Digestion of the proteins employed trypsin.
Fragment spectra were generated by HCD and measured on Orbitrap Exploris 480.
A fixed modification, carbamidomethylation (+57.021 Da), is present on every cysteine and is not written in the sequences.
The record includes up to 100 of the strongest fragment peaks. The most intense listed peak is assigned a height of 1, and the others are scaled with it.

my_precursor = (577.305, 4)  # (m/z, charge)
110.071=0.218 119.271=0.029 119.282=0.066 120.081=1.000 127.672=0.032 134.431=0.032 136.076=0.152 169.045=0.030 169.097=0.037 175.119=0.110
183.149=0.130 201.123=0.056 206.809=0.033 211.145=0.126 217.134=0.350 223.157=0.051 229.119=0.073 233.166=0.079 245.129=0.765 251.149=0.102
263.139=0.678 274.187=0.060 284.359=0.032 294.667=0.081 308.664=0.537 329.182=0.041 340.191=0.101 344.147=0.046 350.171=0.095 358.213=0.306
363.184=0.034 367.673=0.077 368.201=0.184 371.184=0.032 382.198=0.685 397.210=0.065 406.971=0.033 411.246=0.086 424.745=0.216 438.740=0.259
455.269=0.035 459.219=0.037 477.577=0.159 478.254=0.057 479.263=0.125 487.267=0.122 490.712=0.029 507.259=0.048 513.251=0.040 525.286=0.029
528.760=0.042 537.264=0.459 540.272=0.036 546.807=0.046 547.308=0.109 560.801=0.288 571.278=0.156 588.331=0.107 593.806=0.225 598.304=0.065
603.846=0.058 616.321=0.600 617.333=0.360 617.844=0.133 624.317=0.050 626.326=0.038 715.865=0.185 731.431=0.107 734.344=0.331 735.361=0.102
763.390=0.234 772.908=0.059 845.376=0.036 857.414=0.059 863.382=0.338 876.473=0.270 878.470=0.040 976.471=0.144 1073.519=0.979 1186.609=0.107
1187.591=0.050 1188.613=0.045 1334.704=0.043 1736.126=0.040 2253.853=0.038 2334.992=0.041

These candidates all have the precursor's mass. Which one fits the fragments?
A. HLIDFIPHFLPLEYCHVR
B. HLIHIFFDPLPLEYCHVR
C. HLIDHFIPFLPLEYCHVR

Option C, HLIDHFIPFLPLEYCHVR.

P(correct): 99%
Peaks accounted for: 175.12 [y1], 274.19 [y2], 411.25 [y3], 571.28 [y4], 734.34 [y5], 367.67 [y5++], 863.38 [y6], 976.47 [y7], 1073.52 [y8], 537.26 [y8++], 1186.61 [y9], 593.81 [y9++], 715.87 [y11++], 477.58 [y11+++], 251.15 [b2], 479.26 [b4], 616.32 [b5], 308.66 [b5++], 763.39 [b6], 382.20 [b6++], 876.47 [b7], 438.74 [b7++], 487.27 [b8++], 560.80 [b9++], 845.38 [y6-H2O], 598.30 [b5-H2O], 223.16 [a2], 183.15 [internal IP-CO], 201.12 [internal ID-CO], 211.15 [internal IP], 217.13 [internal PF-CO], 229.12 [internal ID], 245.13 [internal PF], 358.21 [internal FIP], 455.27 [internal PFLP], 110.07 [immonium H], 120.08 [immonium F], 136.08 [immonium Y]